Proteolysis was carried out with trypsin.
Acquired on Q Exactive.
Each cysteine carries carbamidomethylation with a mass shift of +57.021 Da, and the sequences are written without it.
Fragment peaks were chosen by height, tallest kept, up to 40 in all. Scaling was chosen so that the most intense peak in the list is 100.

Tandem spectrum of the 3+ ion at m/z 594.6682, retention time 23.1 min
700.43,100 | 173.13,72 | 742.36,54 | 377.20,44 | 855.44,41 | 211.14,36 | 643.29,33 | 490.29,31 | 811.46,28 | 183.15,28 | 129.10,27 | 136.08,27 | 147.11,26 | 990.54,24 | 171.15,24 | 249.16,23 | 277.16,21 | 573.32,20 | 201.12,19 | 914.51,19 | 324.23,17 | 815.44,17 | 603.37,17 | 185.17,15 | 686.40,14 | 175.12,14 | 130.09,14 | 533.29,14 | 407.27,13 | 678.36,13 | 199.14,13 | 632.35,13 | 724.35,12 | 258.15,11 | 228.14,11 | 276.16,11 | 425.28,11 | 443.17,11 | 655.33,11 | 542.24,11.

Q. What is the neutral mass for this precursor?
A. Neutral mass = 3 × (m/z − 1.00728) = 1780.983 Da.

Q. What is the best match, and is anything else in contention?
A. SLSM(ox)HAVLVQPLLTEK - 99%

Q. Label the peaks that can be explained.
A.
* 147.11 = y1
* 276.16 = y2
* 377.20 = y3
* 490.29 = y4
* 603.37 = y5
* 700.43 = y6
* 201.12 = b2
* 643.29 = b6
* 742.36 = b7
* 855.44 = b8
* 129.10 = y1-H2O
* 130.09 = y1-NH3
* 258.15 = y2-H2O
* 811.46 = y7-NH3
* 678.36 = b7-CH4SO
* 724.35 = b7-H2O
* 173.13 = a2
* 183.15 = internal PL-CO
* 211.14 = internal PL
* 228.14 = internal VQ
* 324.23 = internal PLL
* 425.28 = internal PLLT
* 443.17 = internal SM(ox)HA